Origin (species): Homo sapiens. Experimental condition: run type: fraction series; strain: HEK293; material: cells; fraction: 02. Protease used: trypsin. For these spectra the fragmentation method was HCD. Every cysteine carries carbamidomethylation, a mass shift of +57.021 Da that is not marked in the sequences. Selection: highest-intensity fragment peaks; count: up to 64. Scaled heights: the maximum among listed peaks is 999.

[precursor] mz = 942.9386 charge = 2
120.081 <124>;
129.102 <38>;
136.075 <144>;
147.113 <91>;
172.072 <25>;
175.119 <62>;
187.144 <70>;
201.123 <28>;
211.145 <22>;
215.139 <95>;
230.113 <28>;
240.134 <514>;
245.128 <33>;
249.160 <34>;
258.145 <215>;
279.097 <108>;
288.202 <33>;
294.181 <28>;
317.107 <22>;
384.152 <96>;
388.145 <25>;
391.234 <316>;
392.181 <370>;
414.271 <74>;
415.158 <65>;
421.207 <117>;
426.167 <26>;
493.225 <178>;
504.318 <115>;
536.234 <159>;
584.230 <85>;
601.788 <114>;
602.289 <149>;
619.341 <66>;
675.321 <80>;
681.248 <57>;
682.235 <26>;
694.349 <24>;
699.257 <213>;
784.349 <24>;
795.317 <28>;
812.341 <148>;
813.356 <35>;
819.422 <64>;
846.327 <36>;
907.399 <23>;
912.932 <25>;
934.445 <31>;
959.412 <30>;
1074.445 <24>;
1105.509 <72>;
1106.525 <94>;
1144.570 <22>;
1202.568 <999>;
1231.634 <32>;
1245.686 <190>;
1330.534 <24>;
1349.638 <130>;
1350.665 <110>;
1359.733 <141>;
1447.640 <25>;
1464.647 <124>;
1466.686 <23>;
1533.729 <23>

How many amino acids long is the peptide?
The peptide is 16 residues long.

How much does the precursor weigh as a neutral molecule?
With 1.00728 as the proton mass, (m/z − 1.00728) × 2 = 1883.863 Da.

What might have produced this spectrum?
(carb)-TLYDFPGNDAEDLPFK
Est. probability: 99%
Other candidates: none close

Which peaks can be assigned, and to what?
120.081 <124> [imm. F];
129.102 <38> [y1-H2O];
136.075 <144> [imm. Y];
147.113 <91> [y1];
172.072 <25> [int GN];
175.119 <62> [?];
187.144 <70> [?];
201.123 <28> [?];
211.145 <22> [int LP];
215.139 <95> [?];
230.113 <28> [?];
240.134 <514> [b2-H2O];
245.128 <33> [int FP];
249.160 <34> [?];
258.145 <215> [b2];
279.097 <108> [int YD];
288.202 <33> [?];
294.181 <28> [y2];
317.107 <22> [?];
384.152 <96> [int PGND];
388.145 <25> [?];
391.234 <316> [y3];
392.181 <370> [int LYD];
414.271 <74> [?];
415.158 <65> [?];
421.207 <117> [b3];
426.167 <26> [int YDF];
493.225 <178> [?];
504.318 <115> [y4];
536.234 <159> [b4];
584.230 <85> [int PGNDAE];
601.788 <114> [y11++];
602.289 <149> [y11++ M+1];
619.341 <66> [y5];
675.321 <80> [y12++];
681.248 <57> [?];
682.235 <26> [?];
694.349 <24> [?];
699.257 <213> [?];
784.349 <24> [?];
795.317 <28> [?];
812.341 <148> [?];
813.356 <35> [?];
819.422 <64> [y7];
846.327 <36> [?];
907.399 <23> [?];
912.932 <25> [?];
934.445 <31> [y8];
959.412 <30> [?];
1074.445 <24> [?];
1105.509 <72> [y10];
1106.525 <94> [?];
1144.570 <22> [?];
1202.568 <999> [y11];
1231.634 <32> [?];
1245.686 <190> [?];
1330.534 <24> [?];
1349.638 <130> [y12];
1350.665 <110> [?];
1359.733 <141> [?];
1447.640 <25> [y13-NH3];
1464.647 <124> [?];
1466.686 <23> [?];
1533.729 <23> [?]

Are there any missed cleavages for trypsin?
The peptide contains none.

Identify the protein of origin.
Crk-like protein (CRKL, P46109), residues 130 to 145.

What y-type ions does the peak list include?
y1, y2, y3, y4, y5, y7, y8, y10, y11 and y12.